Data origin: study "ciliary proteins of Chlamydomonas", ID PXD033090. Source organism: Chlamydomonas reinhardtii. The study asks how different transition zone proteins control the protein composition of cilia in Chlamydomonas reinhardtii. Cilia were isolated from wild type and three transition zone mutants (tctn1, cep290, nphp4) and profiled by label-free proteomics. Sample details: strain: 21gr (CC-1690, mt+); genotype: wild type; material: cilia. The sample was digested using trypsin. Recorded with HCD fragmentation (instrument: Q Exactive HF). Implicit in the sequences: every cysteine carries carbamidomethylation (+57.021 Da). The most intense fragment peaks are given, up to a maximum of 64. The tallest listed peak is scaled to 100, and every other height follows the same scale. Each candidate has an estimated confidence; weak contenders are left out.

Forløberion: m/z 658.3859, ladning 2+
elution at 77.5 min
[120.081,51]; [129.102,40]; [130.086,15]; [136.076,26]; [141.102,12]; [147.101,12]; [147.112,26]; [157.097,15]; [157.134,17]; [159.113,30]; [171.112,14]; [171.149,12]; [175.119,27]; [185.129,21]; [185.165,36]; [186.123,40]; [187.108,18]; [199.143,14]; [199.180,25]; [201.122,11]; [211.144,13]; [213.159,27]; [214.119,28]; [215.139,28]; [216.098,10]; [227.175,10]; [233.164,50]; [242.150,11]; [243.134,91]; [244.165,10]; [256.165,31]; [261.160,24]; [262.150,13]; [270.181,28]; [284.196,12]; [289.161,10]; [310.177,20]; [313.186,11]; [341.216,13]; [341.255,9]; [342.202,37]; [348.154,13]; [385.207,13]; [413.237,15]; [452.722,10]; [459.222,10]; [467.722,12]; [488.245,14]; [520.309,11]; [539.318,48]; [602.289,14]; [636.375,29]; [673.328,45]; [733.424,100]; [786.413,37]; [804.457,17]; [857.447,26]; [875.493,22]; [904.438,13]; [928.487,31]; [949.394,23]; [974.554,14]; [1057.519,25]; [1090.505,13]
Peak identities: y1-H2O+ at 129.102 | y1-NH3+ at 130.086 | y1+ at 147.112 | a2+ at 215.139 | int(VAA) at 242.150 | b2+ at 243.134 | y2+ at 244.165 | int(VVA) at 270.181 | y6-NH3++ at 310.177 | int(VVAA) at 341.216 | b3+ at 342.202 | y5+ at 539.318 | y6+ at 636.375 | y7+ at 733.424 | y8+ at 804.457 | y9+ at 875.493
Shortlist:
- LEVVAAPPPPTPK (prob. 0.99)
Mods: none
Formula: C62H102N14O17
Bonds covered: 9 of 12
Protein match: Uncharacterized protein (CHLRE_11g475600v5, A0A2K3D8B9)
Organism: Chlamydomonas reinhardtii
Order not fixed by the main ion series: L1-E2, P9-T11